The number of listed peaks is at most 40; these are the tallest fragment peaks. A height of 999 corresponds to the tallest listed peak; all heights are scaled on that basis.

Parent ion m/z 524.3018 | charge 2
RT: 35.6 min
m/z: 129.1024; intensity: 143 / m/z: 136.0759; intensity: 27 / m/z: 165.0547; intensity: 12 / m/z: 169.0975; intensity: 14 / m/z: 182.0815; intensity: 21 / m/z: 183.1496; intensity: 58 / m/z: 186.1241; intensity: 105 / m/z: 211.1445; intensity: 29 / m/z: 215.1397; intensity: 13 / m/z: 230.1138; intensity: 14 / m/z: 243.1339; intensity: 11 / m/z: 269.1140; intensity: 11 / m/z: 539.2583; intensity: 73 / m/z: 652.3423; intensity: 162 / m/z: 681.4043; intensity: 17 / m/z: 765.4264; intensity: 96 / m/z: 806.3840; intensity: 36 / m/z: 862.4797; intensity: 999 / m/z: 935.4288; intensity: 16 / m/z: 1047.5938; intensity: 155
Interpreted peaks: {"182.0815": "y1+ +Y", "539.2583": "y4+ +SRN", "652.3423": "y5+ +I", "765.4264": "y6+ +L", "862.4797": "y7+ +P", "186.1241": "b2+ +GK", "169.0975": "b2-NH3+", "1047.5938": "precursor+", "183.1496": "internal PL-CO", "211.1445": "internal PL", "681.4043": "internal PLISRN", "136.0759": "imm. Y"}
Top candidate: GKPLISRNY
Estimated probability: 0.99
Other contenders: none
PTMs: none; Formula: C47H78N14O13; Theoretical neutral mass: 1046.5873 Da; Precursor mass error: +1.7 ppm; Cleavages seen: 5 of 8; Source protein: AP-1 complex subunit mu-2 (AP1M2, Q9Y6Q5); Protein's organism: Homo sapiens; Measured neutral mass: 1046.589 Da

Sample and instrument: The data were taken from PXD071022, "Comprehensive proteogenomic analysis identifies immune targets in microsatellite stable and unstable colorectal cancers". Sample source (organism): Homo sapiens. Note that the peptides were measured with no protease digestion. Run on Orbitrap Ascend.